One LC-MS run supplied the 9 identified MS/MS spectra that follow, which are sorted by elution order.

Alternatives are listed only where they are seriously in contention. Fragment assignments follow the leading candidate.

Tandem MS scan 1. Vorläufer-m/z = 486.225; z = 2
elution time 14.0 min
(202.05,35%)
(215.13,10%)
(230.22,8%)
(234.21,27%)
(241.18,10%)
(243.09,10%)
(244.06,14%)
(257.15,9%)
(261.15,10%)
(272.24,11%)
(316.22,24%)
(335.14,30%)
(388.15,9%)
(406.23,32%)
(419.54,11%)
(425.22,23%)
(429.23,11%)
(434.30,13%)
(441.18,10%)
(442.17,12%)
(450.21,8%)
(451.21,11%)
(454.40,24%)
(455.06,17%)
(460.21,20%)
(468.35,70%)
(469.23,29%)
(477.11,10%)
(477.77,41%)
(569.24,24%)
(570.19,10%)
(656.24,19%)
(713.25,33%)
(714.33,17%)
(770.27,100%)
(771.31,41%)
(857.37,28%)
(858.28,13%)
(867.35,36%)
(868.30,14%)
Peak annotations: y2 234.21, y3 335.14, y4 406.23, y5 569.24, y6 656.24, y7 713.25, y8 770.27, y9 857.37, y9++ 429.23, b2 202.05, b4 316.22, y4-H2O 388.15, parent-H2O++ 477.11, y5 M+1 570.19, y7 M+1 714.33, y8 M+1 771.31, y9 M+1 858.28
Proposed sequence: NSGGSYATSK
Confidence in the match: near certain
Lower-ranked matches: nothing close
Monoisotopic mass: 970.4356 Da
Matched intensity: 52%
Residues the ladder does not order: S9-K10

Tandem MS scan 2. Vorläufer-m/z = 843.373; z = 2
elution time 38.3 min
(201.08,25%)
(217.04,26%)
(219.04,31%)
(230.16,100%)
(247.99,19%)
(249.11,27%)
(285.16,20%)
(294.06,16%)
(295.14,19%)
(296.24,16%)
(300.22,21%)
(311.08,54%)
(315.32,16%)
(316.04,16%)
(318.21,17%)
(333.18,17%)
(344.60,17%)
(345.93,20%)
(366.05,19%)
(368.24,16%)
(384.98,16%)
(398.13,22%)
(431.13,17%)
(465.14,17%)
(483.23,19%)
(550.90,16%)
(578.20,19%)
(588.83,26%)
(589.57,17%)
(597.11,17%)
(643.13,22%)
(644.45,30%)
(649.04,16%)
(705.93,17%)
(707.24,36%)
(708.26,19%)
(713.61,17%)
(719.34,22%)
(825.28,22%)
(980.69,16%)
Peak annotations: y2 249.11, b2 311.08, b5 597.11
Proposed sequence: YM(ox)TGQTLHIDGGM(ox)VM
Confidence in the match: very likely
Lower-ranked matches: nothing close
Monoisotopic mass: 1684.7259 Da
Matched intensity: 11%
Residues the ladder does not order: Y1-M2, T3-Q5, T6-M13, V14-M15

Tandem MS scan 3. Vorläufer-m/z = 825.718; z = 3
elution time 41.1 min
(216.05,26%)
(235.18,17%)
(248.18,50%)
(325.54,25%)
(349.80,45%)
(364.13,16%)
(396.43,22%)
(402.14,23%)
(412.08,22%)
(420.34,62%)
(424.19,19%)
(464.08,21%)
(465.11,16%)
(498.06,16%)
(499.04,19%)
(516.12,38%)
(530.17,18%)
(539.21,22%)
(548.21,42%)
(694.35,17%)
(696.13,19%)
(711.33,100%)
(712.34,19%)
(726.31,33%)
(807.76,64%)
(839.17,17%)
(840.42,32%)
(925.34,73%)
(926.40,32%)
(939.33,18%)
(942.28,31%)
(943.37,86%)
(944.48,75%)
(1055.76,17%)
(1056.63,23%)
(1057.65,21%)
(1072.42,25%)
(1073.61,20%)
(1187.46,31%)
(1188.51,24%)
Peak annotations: y2 248.18, y4 420.34, y5 548.21, y8 925.34, y9 1072.42, y10 1187.46, b2 216.05, b5 516.12, b7 726.31, b7++ 364.13, b8 840.42, b9 939.33, y4-H2O 402.14, y5-H2O 530.17, y6-NH3 694.35, b5-H2O 498.06, b5-NH3 499.04, y6 or y12++ 711.33, y8 M+1 926.40, y9 M+1 1073.61, y10 M+1 1188.51
Proposed sequence: NTGKDPLNVDSM(ox)DFTLYQGDTK
Confidence in the match: near certain
Lower-ranked matches: nothing close
Monoisotopic mass: 2474.1271 Da
Matched intensity: 55%
Residues the ladder does not order: N1-T2, G3-D5, P6-L7, D10-M12, T15-Y17, G19-D20, T21-K22

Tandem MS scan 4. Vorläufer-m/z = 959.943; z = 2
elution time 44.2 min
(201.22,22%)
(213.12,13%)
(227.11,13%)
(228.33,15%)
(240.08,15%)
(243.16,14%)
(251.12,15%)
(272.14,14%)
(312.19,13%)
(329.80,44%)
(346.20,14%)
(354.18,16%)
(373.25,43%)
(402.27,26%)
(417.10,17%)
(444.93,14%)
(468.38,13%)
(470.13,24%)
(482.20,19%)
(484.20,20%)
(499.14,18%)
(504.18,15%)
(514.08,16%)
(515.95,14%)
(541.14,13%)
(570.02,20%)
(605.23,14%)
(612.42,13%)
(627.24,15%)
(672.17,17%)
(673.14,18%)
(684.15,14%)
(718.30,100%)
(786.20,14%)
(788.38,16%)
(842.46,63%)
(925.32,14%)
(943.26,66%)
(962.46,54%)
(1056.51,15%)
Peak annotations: y3 373.25, y7 842.46, y9 1056.51, b2 201.22, y4-H2O 484.20, b3-H2O 312.19
Proposed sequence: TVEEASDMTLPGWEPEK
Confidence in the match: very likely
Lower-ranked matches: nothing close
Monoisotopic mass: 1917.8666 Da
Matched intensity: 19%
Residues the ladder does not order: T1-V2, E3-M8, T9-L10, P11-E14, P15-K17

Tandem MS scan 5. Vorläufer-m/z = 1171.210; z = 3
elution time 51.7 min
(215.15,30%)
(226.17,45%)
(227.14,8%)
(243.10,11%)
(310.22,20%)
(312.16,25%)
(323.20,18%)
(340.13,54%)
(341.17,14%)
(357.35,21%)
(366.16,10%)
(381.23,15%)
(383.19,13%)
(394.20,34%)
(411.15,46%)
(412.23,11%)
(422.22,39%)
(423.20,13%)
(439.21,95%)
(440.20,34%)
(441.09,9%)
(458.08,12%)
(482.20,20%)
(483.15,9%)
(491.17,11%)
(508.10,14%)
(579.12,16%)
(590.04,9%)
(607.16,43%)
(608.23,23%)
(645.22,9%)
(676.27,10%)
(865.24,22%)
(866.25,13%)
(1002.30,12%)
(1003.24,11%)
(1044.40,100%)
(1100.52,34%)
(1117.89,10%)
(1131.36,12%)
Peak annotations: y2 310.22, y3 381.23, y4 482.20, y5 645.22, y5++ 323.20, y7 865.24, y8 1002.30, y9 1131.36, y17++ 1044.40, y18++ 1117.89, b2 215.15, b3 312.16, b4 383.19, b9++ 411.15, b21-H2O++ 1100.52, y7 M+1 866.25
Proposed sequence: TLPAPGANVPQMTFAFASC(cam)QQYEHGYYTAYK
Confidence in the match: very likely
Lower-ranked matches: nothing close
Monoisotopic mass: 3510.6013 Da
Matched intensity: 42%
Residues the ladder does not order: T1-L2, P5-V9, P10-T13, A15-Y22, G25-Y26, Y30-K31

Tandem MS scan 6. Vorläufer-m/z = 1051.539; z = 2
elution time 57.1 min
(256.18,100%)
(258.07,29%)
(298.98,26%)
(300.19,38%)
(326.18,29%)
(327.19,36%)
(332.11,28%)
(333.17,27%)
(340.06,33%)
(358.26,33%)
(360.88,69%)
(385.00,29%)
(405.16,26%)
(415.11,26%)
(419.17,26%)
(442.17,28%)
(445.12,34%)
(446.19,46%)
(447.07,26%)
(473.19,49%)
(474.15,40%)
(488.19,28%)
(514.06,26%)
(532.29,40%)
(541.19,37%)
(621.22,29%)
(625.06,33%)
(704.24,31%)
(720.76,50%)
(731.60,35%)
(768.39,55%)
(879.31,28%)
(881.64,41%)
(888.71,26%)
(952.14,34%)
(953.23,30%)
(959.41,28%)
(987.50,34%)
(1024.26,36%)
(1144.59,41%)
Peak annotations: y5 621.22, y6 768.39, y7 881.64, y15++ 888.71, y17++ 959.41, b3 256.18, b4 327.19, b7 731.60, y4-H2O 488.19
Proposed sequence: IAAAFEQYGQAAIFDM(ox)IVK
Confidence in the match: near certain
Lower-ranked matches: nothing close
Monoisotopic mass: 2101.0554 Da
Matched intensity: 26%
Residues the ladder does not order: I1-A2, F5-Q7, Y8-A12, D15-K19

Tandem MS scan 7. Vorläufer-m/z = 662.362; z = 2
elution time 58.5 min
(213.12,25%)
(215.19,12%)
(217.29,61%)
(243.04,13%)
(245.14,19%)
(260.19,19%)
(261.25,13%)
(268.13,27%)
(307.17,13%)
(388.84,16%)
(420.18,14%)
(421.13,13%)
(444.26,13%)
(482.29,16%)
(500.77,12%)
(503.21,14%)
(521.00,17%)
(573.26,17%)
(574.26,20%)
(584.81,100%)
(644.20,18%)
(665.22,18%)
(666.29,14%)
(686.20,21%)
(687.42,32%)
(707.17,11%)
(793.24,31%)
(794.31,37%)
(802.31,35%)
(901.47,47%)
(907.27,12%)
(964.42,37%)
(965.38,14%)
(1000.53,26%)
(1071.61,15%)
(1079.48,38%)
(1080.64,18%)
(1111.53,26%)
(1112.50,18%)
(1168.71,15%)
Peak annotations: y2 307.17, y3 420.18, y5 707.17, y6 794.31, y7 907.27, y8 964.42, y9 1111.53, b2 213.12, y4-H2O 503.21, y8 M+1 965.38, y9 M+1 1112.50
Proposed sequence: VLFGLSWTLC(cam)K
Confidence in the match: near certain
Lower-ranked matches: nothing close
Monoisotopic mass: 1322.7057 Da
Matched intensity: 23%
Residues the ladder does not order: V1-L2, W7-T8, C10-K11

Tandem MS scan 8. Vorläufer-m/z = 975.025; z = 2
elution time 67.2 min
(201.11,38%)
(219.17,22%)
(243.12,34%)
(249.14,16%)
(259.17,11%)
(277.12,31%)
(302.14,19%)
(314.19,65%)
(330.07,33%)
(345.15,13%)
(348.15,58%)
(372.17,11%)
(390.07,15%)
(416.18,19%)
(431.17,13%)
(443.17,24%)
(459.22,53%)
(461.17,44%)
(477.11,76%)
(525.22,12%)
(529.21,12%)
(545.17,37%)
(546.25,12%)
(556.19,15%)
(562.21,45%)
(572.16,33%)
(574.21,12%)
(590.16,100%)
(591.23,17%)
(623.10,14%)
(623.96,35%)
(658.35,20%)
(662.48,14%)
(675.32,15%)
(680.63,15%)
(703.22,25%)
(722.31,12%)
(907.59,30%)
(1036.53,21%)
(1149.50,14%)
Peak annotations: y5 623.10, y6 722.31, y8 907.59, y9 1036.53, y10 1149.50, y11++ 623.96, y12++ 680.63, b2 277.12, b3 348.15, b4 477.11, b5 590.16, b6 703.22, b2-H2O 259.17, b3-H2O 330.07, b4-H2O 459.22, b5-H2O 572.16, a2 249.14, a5 562.21, a6 675.32, b5 M+1 591.23
Proposed sequence: EFAELIPIENAVTYLAR
Confidence in the match: near certain
Lower-ranked matches: nothing close
Monoisotopic mass: 1948.0306 Da
Matched intensity: 59%
Residues the ladder does not order: E1-F2, N10-A11, T13-R17

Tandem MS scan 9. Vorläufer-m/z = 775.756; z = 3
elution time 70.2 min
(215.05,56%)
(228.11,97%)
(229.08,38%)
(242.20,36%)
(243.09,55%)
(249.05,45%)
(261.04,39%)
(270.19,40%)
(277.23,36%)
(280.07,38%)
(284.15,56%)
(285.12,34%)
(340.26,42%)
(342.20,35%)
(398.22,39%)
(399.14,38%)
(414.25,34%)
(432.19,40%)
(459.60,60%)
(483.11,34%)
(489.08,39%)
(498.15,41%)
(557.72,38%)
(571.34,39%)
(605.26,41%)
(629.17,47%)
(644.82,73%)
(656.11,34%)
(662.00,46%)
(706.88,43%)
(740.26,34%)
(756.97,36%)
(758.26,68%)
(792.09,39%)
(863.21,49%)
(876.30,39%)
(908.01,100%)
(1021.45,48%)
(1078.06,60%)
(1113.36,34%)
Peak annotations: y6 792.09, y7 863.21, y9 1113.36, y12++ 706.88, y16++ 908.01, y18++ 1021.45, y19++ 1078.06, b3 284.15, b4 398.22
Proposed sequence: GLLNLGMDVSVIHLAPFLMER
Confidence in the match: very likely
Lower-ranked matches: nothing close
Monoisotopic mass: 2324.2385 Da
Matched intensity: 25%
Residues the ladder does not order: G1-L2, G6-V9, S10-I12, H13-L14, P16-R21

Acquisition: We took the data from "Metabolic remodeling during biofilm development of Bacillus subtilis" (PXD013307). Taxon: Bacillus subtilis subsp. subtilis NCIB 3610 = ATCC 6051 = DSM 10. Experimental condition: strain: NCIB 3610; material: pellicle biofilm cells; time: 32 h. Peptides were generated by digestion with trypsin. Frag. method: HCD. Fragment m/z values are accurate only to about 0.5.